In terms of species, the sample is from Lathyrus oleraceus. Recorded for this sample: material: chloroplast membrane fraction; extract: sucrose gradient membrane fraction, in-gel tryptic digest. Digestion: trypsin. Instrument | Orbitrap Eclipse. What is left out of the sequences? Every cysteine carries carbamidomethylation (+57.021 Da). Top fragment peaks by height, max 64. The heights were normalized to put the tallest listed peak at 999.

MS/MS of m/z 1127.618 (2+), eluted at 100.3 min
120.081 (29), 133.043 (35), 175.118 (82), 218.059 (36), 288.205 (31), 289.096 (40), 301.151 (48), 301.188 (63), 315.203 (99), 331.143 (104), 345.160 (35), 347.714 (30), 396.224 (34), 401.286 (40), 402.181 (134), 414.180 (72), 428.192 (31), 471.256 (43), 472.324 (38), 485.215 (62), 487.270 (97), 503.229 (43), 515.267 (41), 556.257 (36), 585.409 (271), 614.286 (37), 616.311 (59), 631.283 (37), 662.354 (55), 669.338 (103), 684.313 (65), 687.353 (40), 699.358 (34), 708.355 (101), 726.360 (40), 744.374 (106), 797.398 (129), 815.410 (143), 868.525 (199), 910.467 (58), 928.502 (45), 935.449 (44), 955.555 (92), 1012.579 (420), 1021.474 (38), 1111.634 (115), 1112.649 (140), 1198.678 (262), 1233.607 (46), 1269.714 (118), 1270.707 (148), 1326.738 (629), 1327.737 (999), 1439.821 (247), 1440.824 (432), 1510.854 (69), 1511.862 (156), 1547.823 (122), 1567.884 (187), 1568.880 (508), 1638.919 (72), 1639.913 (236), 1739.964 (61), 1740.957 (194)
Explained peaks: immonium C(cam) 133.043; y1 175.118; internal CG 218.059; y2 288.205; internal TAGA 301.151; internal LCG 331.143; b3 345.160; y3 401.286; b4 402.181; y4 472.324; a5 487.270; b5 515.267; y5 585.409; b6 616.311; b7-H2O 669.338; b7 687.353; b8-H2O 726.360; b8 744.374; b9-H2O 797.398; b9 815.410; y8 868.525; b10 928.502; y9 955.555; y10 1012.579; y11 1111.634; y12 1198.678; y13 1269.714; y13 isotope 1270.707; y14 1326.738; y14 isotope 1327.737; y15 1439.821; y16 1510.854; y17 1567.884; y18 1638.919; y19 1739.964
Call: ALCGLTAGAIGASVGSPADLALIR
Match confidence: high
Modified residues: only the fixed ones; Theoretical neutral mass: 2253.2151 Da; Intensity explained: 65%; Bond coverage: 19 of 23; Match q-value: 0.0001; Observed mass: 2253.221 Da; Order taken from the database: A1-C3, P17-D19